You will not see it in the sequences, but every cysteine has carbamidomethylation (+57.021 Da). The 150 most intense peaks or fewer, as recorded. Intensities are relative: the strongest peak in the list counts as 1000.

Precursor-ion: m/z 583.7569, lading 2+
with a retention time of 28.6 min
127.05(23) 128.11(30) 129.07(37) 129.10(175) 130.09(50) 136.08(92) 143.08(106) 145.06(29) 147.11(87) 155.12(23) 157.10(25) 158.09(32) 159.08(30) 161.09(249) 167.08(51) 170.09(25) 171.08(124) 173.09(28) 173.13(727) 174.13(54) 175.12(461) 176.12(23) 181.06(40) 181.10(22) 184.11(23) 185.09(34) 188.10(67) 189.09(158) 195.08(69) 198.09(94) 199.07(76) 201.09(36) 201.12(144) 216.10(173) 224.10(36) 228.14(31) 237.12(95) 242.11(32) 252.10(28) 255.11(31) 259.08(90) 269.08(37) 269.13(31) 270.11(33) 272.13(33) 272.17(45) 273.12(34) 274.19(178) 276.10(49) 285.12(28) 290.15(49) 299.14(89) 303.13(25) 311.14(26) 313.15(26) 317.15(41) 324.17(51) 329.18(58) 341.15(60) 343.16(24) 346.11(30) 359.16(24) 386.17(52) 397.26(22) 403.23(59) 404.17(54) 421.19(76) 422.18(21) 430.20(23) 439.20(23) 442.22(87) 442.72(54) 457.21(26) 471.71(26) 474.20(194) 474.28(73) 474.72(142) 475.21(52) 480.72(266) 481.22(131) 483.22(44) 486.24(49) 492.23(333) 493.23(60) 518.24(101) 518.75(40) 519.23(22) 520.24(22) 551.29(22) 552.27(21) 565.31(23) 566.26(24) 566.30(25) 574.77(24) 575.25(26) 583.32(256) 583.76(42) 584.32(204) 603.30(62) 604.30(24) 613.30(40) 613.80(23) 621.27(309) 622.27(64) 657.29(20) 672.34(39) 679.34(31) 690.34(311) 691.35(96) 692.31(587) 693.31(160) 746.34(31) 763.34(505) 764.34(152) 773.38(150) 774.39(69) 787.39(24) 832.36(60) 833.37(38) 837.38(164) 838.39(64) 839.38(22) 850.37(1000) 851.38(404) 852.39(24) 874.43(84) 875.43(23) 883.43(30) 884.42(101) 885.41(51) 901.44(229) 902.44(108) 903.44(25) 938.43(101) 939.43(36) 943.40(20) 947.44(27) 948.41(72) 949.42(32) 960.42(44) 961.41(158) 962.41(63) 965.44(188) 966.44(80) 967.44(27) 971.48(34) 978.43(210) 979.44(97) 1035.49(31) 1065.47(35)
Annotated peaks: 143.08 [internal AA], 158.09 [y1-17], 159.08 [internal SA], 161.09 [a2], 171.08 [b2-18], 173.09 [internal AE-28], 175.12 [y1], 176.12 [y1 isotope], 188.10 [internal SQ-28], 189.09 [b2], 198.09 [internal SQ-18], 201.09 [internal AE], 216.10 [internal SQ], 273.12 [y2-17], 285.12 [internal SQS-18], 290.15 [y2], 299.14 [b3-18], 303.13 [internal SQS], 311.14 [y5^2], 317.15 [b3], 343.16 [internal AAEA], 359.16 [internal SAAE], 386.17 [b4-18], 421.19 [y3], 457.21 [b5-18], 480.72 [y9-18^2], 481.22 [y9-18^2 isotope], 492.23 [y4], 493.23 [y4 isotope], 575.25 [prec-17^2], 583.76 [prec^2], 621.27 [y5], 622.27 [y5 isotope], 657.29 [b7-18], 692.31 [y6], 693.31 [y6 isotope], 763.34 [y7], 764.34 [y7 isotope], 832.36 [y8-18], 833.37 [y8-18 isotope], 850.37 [y8], 851.38 [y8 isotope], 852.39 [y8 2nd isotope], 960.42 [y9-18], 961.41 [y9-17], 962.41 [y9-17 isotope], 978.43 [y9], 979.44 [y9 isotope], 1065.47 [y10]
Possible peptides:
1) TSQSAAEAMDR (90%)
Mods: none | Formula: C44H75N15O20S | Calculated mass: 1165.5034 Da | Precursor error: -3.5 ppm | Intensity explained: 50% | Order taken from the database: none
Likely interfering peptide: TVQM[+15.9949]SEAEVR, charge 2, m/z 583.28; its peaks: 201.12 [b2], 274.19 [y2], 329.18 [b3], 403.23 [y3], 690.34 [y6], 837.38 [y7], 965.44 [y8]

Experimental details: Organism: Bombyx mori. Experimental condition: material: whole animal; time: pupa, day 3 post-pupation; stage: pupa. Digestion of the proteins employed trypsin. Mass spectrometer Orbitrap Exploris 480, fragmentation HCD.